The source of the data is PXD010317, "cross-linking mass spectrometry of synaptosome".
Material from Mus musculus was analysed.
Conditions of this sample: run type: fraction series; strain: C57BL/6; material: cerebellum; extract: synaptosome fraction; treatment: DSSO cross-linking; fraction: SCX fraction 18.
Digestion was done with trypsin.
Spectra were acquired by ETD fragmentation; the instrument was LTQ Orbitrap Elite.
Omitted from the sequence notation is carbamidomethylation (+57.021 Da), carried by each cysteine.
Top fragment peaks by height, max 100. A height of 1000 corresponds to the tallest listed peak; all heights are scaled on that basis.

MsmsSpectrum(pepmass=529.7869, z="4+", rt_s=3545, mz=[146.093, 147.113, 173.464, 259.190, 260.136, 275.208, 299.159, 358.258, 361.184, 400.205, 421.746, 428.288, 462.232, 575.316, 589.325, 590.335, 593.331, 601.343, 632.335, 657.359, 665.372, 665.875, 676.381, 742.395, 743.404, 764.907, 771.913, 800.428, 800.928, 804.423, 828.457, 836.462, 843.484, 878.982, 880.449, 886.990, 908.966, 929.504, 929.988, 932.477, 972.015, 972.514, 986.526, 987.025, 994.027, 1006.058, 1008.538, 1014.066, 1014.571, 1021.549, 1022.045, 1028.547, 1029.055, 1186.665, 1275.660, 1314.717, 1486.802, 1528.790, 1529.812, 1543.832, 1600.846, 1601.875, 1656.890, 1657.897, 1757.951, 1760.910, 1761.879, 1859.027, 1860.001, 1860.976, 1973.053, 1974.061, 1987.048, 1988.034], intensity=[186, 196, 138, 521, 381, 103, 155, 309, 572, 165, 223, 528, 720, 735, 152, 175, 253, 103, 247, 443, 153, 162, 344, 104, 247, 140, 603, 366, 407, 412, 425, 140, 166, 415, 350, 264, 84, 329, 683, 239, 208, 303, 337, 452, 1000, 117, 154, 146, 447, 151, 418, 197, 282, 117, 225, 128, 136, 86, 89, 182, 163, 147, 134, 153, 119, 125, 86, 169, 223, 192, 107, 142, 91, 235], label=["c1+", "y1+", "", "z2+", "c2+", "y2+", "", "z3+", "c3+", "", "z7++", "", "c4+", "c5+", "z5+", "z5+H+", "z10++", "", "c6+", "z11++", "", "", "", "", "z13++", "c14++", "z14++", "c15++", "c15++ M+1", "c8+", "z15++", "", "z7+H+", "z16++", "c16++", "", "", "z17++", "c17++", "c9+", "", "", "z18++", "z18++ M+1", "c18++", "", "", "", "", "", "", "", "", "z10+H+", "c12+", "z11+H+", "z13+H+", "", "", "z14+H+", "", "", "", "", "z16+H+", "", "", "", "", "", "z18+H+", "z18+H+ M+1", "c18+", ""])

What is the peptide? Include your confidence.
{"QNTTLGATQLTERPACVKK": "firm, 99%"}

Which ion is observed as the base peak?
The peak at m/z 994.027 comes from c18++, that is, the first 18 residues (QNTTLGATQLTERPACVK), charge 2+.

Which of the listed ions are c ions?
c1, c2, c3, c4, c5, c6, c8, c9, c12, c14, c15, c16, c17 and c18.

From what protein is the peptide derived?
Phosphatidylinositol 4-kinase alpha (Pi4ka, E9Q3L2), residues 1119 to 1137.

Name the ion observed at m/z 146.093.
m/z 146.093 is labelled c1+, which refers to the first residue (Q), charge 1+.